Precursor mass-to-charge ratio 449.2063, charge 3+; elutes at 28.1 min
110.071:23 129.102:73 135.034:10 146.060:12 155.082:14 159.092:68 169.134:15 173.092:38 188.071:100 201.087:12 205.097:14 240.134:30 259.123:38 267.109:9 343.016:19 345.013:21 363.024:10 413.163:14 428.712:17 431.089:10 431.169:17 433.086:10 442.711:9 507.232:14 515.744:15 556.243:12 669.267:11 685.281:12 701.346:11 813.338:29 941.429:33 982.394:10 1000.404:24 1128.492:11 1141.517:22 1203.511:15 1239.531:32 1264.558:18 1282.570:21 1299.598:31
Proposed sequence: AEKTETSHEQW 90%
Chemical formula: C57H84N16O22 | Mass error: +1.8 ppm | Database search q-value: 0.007 | Protein match: Filamin A-interacting protein 1-like (FILIP1L, Q4L180) | Species: Homo sapiens | Residues the ladder does not order: A1-E2, K3-H8
Fragment assignments:
imm W: 159.092
a2+: 173.092
y8-NH3+: 1000.404
imm H: 110.071
b10+: 1141.517
b9++: 507.232
y1+: 205.097
b2+: 201.087
y9-NH3+: 1128.492
y5-NH3+: 669.267
b8++: 442.711

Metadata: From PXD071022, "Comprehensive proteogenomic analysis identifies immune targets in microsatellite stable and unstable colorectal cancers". Sample from Homo sapiens. Experimental condition: material: primary tumor tissue (sigmoid colon); clinical group: colon adenocarcinoma; extract: HLA class I peptides (W6/32 immunoprecipitation). These are peptides measured without any protease digest. Which instrument? Orbitrap Ascend.